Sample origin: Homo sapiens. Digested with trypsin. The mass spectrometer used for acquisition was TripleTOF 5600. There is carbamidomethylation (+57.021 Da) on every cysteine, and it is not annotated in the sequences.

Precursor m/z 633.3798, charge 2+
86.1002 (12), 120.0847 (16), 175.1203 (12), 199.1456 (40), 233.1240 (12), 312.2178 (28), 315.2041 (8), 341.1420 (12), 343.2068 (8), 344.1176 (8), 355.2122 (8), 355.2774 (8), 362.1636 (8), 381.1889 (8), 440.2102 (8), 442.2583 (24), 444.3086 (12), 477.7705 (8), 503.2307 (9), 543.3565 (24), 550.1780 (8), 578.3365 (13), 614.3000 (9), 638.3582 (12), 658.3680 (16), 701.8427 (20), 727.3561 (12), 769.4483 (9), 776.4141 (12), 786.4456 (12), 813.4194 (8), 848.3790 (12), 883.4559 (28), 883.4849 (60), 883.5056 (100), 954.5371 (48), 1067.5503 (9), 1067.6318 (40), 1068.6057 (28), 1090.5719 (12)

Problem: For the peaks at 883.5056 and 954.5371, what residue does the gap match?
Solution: The gap equals 71.0315 and corresponds to alanine (A), which has a residue mass of 71.0371.

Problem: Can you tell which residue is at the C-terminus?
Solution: Arginine (R).

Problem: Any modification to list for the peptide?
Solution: No, nothing to report.

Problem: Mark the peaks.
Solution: 175.1203 y1 | 543.3565 y5 | 786.4456 y7 | 883.5056 y8 | 442.2583 y8(2+) | 954.5371 y9 | 477.7705 y9(2+) | 1067.6318 y10 | 199.1456 b2 | 638.3582 internal PQDVVV

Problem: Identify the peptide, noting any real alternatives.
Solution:
- VVLAPQDVVVAR, near certain

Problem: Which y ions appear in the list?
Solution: y1, y5, y7, y8, y9 and y10.

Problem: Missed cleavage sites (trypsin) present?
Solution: No site was missed.

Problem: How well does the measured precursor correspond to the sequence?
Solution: Using the theoretical m/z of 633.3824, one obtains an error of -4.2 ppm.

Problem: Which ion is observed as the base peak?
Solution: The peak at m/z 883.5056 comes from y8, that is, the last 8 residues (PQDVVVAR), charge 1+.